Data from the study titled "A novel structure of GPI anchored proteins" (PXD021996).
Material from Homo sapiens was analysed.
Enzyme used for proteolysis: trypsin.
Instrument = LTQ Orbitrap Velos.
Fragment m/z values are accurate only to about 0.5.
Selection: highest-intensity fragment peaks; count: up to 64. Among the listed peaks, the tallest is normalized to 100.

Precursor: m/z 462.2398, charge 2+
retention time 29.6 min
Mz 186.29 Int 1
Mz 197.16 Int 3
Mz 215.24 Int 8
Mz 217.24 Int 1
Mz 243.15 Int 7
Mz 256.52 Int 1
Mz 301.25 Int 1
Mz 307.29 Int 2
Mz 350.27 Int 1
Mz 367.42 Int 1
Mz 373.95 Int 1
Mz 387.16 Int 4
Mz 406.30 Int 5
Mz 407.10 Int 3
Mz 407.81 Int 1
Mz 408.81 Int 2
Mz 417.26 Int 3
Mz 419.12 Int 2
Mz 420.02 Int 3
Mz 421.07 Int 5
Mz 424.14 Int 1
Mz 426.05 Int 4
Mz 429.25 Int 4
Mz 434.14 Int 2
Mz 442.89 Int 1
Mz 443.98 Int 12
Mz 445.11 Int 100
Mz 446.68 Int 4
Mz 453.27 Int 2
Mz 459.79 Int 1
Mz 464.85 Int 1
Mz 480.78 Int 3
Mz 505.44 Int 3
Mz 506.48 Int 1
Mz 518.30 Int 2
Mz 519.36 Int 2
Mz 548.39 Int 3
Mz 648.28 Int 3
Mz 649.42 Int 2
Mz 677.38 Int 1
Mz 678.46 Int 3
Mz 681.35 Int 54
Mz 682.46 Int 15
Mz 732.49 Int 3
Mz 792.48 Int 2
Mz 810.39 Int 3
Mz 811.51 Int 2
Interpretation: LEYLEEK (near certain, 98%)
Explained intensity: 36% | Bonds covered: 4 of 6 | Neutral mass: 922.465 Da | Stretches of unproven order: L4-E5, E6-K7
Marked peaks:
Mz 186.29 Int 1 "unknown"
Mz 197.16 Int 3 "unknown"
Mz 215.24 Int 8 "a2"
Mz 217.24 Int 1 "unknown"
Mz 243.15 Int 7 "b2"
Mz 256.52 Int 1 "unknown"
Mz 301.25 Int 1 "unknown"
Mz 307.29 Int 2 "unknown"
Mz 350.27 Int 1 "unknown"
Mz 367.42 Int 1 "unknown"
Mz 373.95 Int 1 "unknown"
Mz 387.16 Int 4 "y3-H2O"
Mz 406.30 Int 5 "b3"
Mz 407.10 Int 3 "unknown"
Mz 407.81 Int 1 "unknown"
Mz 408.81 Int 2 "unknown"
Mz 417.26 Int 3 "unknown"
Mz 419.12 Int 2 "unknown"
Mz 420.02 Int 3 "unknown"
Mz 421.07 Int 5 "unknown"
Mz 424.14 Int 1 "unknown"
Mz 426.05 Int 4 "unknown"
Mz 429.25 Int 4 "unknown"
Mz 434.14 Int 2 "unknown"
Mz 442.89 Int 1 "unknown"
Mz 443.98 Int 12 "unknown"
Mz 445.11 Int 100 "unknown"
Mz 446.68 Int 4 "unknown"
Mz 453.27 Int 2 "p-H2O 2+"
Mz 459.79 Int 1 "unknown"
Mz 464.85 Int 1 "unknown"
Mz 480.78 Int 3 "unknown"
Mz 505.44 Int 3 "unknown"
Mz 506.48 Int 1 "unknown"
Mz 518.30 Int 2 "y4"
Mz 519.36 Int 2 "unknown"
Mz 548.39 Int 3 "unknown"
Mz 648.28 Int 3 "b5"
Mz 649.42 Int 2 "unknown"
Mz 677.38 Int 1 "unknown"
Mz 678.46 Int 3 "unknown"
Mz 681.35 Int 54 "y5"
Mz 682.46 Int 15 "y5 M+1"
Mz 732.49 Int 3 "unknown"
Mz 792.48 Int 2 "unknown"
Mz 810.39 Int 3 "y6"
Mz 811.51 Int 2 "y6 M+1"